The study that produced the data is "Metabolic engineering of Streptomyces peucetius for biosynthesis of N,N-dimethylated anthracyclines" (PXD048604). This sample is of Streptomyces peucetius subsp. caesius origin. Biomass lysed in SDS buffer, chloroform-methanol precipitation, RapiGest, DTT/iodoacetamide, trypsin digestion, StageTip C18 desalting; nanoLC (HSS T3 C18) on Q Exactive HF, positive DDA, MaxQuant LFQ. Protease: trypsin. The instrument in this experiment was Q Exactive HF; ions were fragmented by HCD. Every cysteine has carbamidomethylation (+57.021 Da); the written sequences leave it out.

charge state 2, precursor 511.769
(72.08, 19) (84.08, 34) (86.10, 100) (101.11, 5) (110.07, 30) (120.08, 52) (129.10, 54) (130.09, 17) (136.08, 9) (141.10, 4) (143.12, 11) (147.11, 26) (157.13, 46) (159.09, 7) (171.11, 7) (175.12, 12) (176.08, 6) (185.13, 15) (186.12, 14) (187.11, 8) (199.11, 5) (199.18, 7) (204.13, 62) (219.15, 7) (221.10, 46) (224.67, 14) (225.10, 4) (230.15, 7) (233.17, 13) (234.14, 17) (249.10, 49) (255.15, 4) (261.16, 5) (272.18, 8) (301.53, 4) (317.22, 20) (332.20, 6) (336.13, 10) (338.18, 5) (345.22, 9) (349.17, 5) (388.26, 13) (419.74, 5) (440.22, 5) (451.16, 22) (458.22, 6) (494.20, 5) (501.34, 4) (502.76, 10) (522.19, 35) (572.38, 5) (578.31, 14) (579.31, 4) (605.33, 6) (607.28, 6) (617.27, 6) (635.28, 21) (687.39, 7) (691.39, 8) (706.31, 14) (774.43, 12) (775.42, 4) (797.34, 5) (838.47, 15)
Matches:
- [Gln->pyro-Glu]-QHSDALAIGK	almost certain, 99%
Explained intensity: 70% | Protein: 3-hydroxyacyl-CoA dehydrogenase NAD-binding domain-containing protein (OGH68_29135, A0ABY6IHF2) | Location: 104-113 | Organism: Streptomyces peucetius | Neutral mass: 1021.523 Da
Peak identities:
84.08 immonium K-NH3
86.10 immonium L/I
101.11 immonium K
110.07 immonium H
129.10 y1-H2O
130.09 y1-NH3
143.12 int(IG-CO)
147.11 y1
157.13 int(AL-CO)
171.11 int(IG)
185.13 int(AL)
186.12 y2-H2O
187.11 y2-NH3
204.13 y2
221.10 a2
225.10 int(HS)
249.10 b2
317.22 y3
336.13 b3
388.26 y4
451.16 b4
494.20 a5
501.34 y5
502.76 precursor-H2O²⁺
522.19 b5
572.38 y6
607.28 a6
617.27 b6-H2O
635.28 b6
706.31 b7
774.43 y8